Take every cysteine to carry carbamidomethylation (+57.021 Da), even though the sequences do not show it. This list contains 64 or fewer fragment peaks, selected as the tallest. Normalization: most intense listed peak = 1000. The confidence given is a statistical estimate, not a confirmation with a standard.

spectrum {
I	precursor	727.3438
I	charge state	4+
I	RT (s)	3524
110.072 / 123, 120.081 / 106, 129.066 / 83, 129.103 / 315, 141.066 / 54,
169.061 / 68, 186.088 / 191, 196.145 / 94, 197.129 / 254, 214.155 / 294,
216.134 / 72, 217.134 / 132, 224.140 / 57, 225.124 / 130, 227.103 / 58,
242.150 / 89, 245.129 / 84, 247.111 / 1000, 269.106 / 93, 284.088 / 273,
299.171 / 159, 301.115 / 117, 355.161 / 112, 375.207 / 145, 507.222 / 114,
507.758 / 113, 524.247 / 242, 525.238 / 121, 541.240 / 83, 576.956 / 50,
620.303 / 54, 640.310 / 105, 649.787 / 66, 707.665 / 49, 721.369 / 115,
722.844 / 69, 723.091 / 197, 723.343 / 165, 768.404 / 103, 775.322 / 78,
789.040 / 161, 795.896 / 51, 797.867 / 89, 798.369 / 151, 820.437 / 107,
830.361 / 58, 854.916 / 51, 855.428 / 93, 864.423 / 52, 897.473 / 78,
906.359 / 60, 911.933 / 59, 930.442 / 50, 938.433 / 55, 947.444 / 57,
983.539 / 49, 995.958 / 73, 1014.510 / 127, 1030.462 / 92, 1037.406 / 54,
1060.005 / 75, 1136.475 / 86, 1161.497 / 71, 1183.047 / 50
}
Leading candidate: QLGQDPFFDMHMMVSKPEQWVKPM [90%]
Monoisotopic mass: 2905.3424 Da
Precursor mass error: +1.3 ppm
Intensity explained: 69%
Backbone bonds with an ion: 10 of 23
Precursor neutral mass: 2905.346 Da
Order taken from the database: Q1-L2, Q4-D5, P6-F7, F8-D9, M12-K16, P17-V21, P23-M24
Identified fragments:
110.072  imm H
120.081  imm F
186.088  int(GQ)
214.155  a2
216.134  int(SK)
217.134  int(PF-CO)
224.140  b2-H2O
225.124  b2-NH3
227.103  int(PE)
242.150  b2
245.129  int(PF)
247.111  y2
269.106  int(MH)
299.171  b3
301.115  int(GQD)
355.161  int(PEQ)
375.207  y3
507.222  int(DPFF)
507.758  y8^2
524.247  b5-H2O
541.240  int(PEQW)
620.303  y15^3
640.310  int(PEQWV)
649.787  b11-H2O^2
707.665  y17^3
721.369  y12-H2O^2
722.844  precursor-H2O^4
723.091  precursor-NH3^4
723.343  precursor-NH3^4 iso1
768.404  int(PEQWVK)
775.322  int(PFFDMH)
789.040  y19^3
795.896  y13^2
830.361  b14-H2O^2
855.428  y14-H2O^2
864.423  y14^2
1014.510  y8
1030.462  b9-H2O
1161.497  b10-H2O
1183.047  y19^2

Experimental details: Species: Homo sapiens. Fragmentation was done with HCD.